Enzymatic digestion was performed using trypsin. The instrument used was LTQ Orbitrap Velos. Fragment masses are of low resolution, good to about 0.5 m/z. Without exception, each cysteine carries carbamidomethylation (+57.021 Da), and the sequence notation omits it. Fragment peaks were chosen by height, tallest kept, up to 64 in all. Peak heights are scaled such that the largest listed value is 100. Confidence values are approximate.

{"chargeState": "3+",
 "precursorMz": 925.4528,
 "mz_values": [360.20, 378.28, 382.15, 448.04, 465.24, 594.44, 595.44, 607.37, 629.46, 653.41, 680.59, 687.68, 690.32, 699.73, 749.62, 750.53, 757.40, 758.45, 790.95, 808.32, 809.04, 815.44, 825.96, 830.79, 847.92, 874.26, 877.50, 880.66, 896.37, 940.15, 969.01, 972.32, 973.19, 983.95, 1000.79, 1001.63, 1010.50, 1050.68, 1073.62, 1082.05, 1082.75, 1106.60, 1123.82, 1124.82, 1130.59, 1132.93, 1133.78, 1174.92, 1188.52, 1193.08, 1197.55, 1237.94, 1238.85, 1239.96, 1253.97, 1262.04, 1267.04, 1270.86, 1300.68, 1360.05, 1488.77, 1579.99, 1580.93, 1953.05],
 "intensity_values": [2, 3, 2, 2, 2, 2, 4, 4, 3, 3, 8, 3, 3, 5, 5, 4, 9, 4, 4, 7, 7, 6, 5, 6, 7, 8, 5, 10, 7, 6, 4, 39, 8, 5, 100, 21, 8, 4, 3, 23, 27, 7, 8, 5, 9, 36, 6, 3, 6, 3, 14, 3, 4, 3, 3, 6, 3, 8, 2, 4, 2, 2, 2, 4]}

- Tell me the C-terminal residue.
  R, that is, arginine.

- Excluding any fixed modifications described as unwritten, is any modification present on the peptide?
  Yes (oxidation on M15).

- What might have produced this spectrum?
  - AYFETYGPVSDAVIM[Oxidation]IDQTTQRPR 0.99

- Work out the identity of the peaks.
  * 874.26 = y15^2
* 972.32 = y17^2 +PV
* 1000.79 = y18^2 +G
* 1082.05 = y19^2 +Y
* 1132.93 = y20^2 +T
* 1197.55 = y21^2 +E
* 1270.86 = y22^2 +F
* 382.15 = b3 +AYF
* 1300.68 = b23^2
* 1010.50 = b9-H2O
* 1050.68 = b19-H2O^2
* 757.40 = b14^2 or b6-H2O